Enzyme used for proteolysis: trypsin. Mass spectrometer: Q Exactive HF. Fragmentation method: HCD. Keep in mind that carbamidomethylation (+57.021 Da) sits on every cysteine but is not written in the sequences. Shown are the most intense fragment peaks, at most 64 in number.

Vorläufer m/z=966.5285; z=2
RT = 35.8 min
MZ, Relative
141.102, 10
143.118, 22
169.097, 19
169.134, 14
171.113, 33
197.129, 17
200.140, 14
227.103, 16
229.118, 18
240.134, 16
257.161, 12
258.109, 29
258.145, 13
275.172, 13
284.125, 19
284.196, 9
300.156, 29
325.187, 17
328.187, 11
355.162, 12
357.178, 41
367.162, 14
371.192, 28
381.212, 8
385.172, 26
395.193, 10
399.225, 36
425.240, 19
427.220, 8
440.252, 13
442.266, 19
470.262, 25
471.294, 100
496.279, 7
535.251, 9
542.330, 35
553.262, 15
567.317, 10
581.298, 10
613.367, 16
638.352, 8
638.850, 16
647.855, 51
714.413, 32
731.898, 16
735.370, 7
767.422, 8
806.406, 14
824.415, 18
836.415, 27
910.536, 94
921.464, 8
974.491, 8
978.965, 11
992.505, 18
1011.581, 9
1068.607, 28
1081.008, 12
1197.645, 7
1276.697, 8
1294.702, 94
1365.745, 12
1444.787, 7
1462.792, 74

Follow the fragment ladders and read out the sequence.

The precursor appears at m/z 966.5285 with charge 2+; its neutral mass is 1931.042 Da.

We read the y series from the C-terminus, starting from water plus a proton (19.018):
y2 275.172: +256.154 = maybe K + Q; order not shown
y4 471.294: +196.122 = maybe P + V; order not shown
y5 542.330: +71.036 = A
y6 613.367: +71.037 = A
y7 714.413: +101.046 = T
y9 910.536: +196.123 = maybe P + V; order not shown
y10 1011.581: +101.045 = T
y11 1068.607: +57.026 = G
y12 1197.645: +129.038 = E
y13 1294.702: +97.057 = P
y14 1365.745: +71.043 = A
y15 1462.792: +97.047 = P
Step from the last y ion to MH+: 469.26 = a stretch that the mass alone does not identify

The b-ion series, read from the N-terminus, with a start of 1.007 (one proton):
b2 171.113: +170.106 = maybe A + V, or G + L/I; order not shown
b3 284.196: +113.083 = L/I
b4 399.225: +115.029 = D
b5 470.262: +71.037 = A
b6 567.317: +97.055 = P
b7 638.352: +71.035 = A
b? 921.464: +283.112 = a stretch that the mass alone does not identify

Sequence with mass gaps: [170.106 Da]LDAPAPEGT[196.123 Da]TAA[196.122 Da][256.154 Da]. I and L are not distinguished.

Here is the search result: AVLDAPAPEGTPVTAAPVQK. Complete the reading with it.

170.106 = AV (calculated 170.106)
196.123 = PV (calculated 196.121)
196.122 = PV (calculated 196.121)
256.154 = QK (calculated 256.154)
The peptide's calculated mass is 1931.036 Da.

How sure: 99%
Fragment assignments: 141.102 = internal-AP-CO, 143.118 = a2, 169.097 = internal-AP, 169.134 = internal-PV-CO, 171.113 = b2, 197.129 = internal-PV, 227.103 = internal-PE, 229.118 = internal-LD, 240.134 = internal-APA, 257.161 = y2-H2O, 258.145 = y2-NH3, 275.172 = y2, 284.125 = internal-DAP, 284.196 = b3, 300.156 = internal-LDA, 325.187 = internal-PVQ, 328.187 = internal-VLD, 355.162 = internal-DAPA, 381.212 = b4-H2O, 385.172 = internal-PEGT, 395.193 = internal-PAPE, 399.225 = b4, 440.252 = internal-PVTAA, 442.266 = a5, 470.262 = b5, 471.294 = y4, 542.330 = y5, 553.262 = internal-PAPEGT, 567.317 = b6, 613.367 = y6, 638.352 = b7, 638.850 = y13-H2O 2+, 647.855 = y13 2+, 714.413 = y7, 731.898 = y15 2+, 767.422 = y16 2+, 910.536 = y9, 921.464 = b10, 1011.581 = y10, 1068.607 = y11, 1197.645 = y12, 1276.697 = y13-H2O, 1294.702 = y13, 1365.745 = y14, 1444.787 = y15-H2O, 1462.792 = y15